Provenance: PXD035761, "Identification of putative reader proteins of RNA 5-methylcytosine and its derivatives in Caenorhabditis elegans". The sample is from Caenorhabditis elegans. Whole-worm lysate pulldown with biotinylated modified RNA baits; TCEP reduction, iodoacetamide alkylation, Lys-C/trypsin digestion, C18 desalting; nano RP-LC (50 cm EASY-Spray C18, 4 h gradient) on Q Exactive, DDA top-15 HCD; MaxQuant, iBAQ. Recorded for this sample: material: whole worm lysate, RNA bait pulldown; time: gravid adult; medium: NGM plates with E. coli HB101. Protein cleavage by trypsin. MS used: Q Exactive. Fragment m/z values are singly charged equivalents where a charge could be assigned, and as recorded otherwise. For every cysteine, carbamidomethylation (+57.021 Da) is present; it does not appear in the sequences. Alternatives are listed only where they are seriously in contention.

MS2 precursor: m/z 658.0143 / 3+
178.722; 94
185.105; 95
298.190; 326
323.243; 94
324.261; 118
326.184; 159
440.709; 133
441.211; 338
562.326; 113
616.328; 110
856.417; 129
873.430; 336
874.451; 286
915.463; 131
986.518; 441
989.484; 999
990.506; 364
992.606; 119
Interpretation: VRM[Oxidation]NVLADALNAINNAEK
Match probability: 0.60
Annotated peaks:
616.328,b5
856.417,y8-17
873.430,y8
915.463,b8
986.518,b9